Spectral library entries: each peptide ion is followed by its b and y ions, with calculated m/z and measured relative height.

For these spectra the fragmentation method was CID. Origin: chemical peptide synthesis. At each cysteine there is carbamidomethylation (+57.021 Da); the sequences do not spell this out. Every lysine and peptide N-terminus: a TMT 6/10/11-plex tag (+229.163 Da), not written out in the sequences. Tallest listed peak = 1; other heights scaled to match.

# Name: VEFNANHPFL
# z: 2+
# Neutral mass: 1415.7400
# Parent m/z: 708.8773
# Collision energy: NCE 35
279.170: 0.060 [y2]
329.239: 0.020 [b1]
376.223: 0.440 [y3]
458.281: 0.060 [b2]
513.282: 0.090 [y4]
521.269: 0.630 [b7++]
569.796: 0.120 [b8++]
605.350: 0.020 [b3]
627.325: 0.020 [y5]
643.330: 0.710 [b9++]
698.362: 0.020 [y6]
719.393: 0.050 [b4]
790.430: 0.080 [b5]
812.405: 0.010 [y7]
904.473: 0.420 [b6]
959.473: 0.030 [y8]
1041.531: 1.000 [b7]
1088.516: 0.020 [y9]
//

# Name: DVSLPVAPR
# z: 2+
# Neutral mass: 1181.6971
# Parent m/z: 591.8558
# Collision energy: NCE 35
175.119: 0.050 [y1]
272.172: 0.150 [y2]
343.209: 0.070 [y3]
345.197: 0.660 [b1]
442.277: 0.040 [y4]
444.266: 0.280 [b2]
531.298: 0.380 [b3]
539.330: 0.650 [y5]
644.382: 1.000 [b4]
652.414: 0.200 [y6]
739.446: 0.610 [y7]
741.434: 0.110 [b5]
838.515: 0.830 [y8]
840.503: 0.560 [b6]
911.540: 0.920 [b7]
1008.593: 0.070 [b8]
//

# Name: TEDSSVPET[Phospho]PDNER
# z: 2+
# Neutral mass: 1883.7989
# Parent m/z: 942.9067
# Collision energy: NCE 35
304.162: 0.010 [y2]
331.218: 0.020 [b1]
418.204: 0.220 [y3]
460.260: 0.040 [b2]
519.200: 0.020 [y8++]
533.231: 0.020 [y4]
568.735: 0.030 [y9++]
575.287: 0.300 [b3]
612.251: 0.070 [y10++]
630.284: 1.000 [y5]
655.767: 0.010 [y11++]
662.319: 0.040 [b4]
713.280: 0.110 [y12++]
749.352: 0.140 [b5]
777.801: 0.050 [y13++]
811.298: 0.030 [y6]
848.420: 0.770 [b6]
1037.394: 0.480 [y8]
1074.515: 0.120 [b8]
1136.462: 0.010 [y9]
1223.494: 0.030 [y10]
1255.529: 0.010 [b9]
1310.526: 0.120 [y11]
1467.609: 0.080 [b11]
1710.694: 0.020 [b13]
//

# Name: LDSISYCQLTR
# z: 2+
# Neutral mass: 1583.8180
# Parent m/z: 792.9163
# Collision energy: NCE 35
276.167: 0.010 [y2]
343.254: 0.180 [b1]
389.251: 0.020 [y3]
458.281: 0.970 [b2]
517.309: 0.090 [y4]
545.313: 0.260 [b3]
658.397: 0.290 [b4]
677.340: 0.100 [y5]
745.429: 0.240 [b5]
840.403: 0.120 [y6]
908.493: 0.180 [b6]
927.435: 0.370 [y7]
1040.519: 0.190 [y8]
1068.523: 0.120 [b7]
1127.551: 1.000 [y9]
1196.582: 0.160 [b8]
1242.578: 0.330 [y10]
1309.666: 0.090 [b9]
1410.714: 0.110 [b10]
//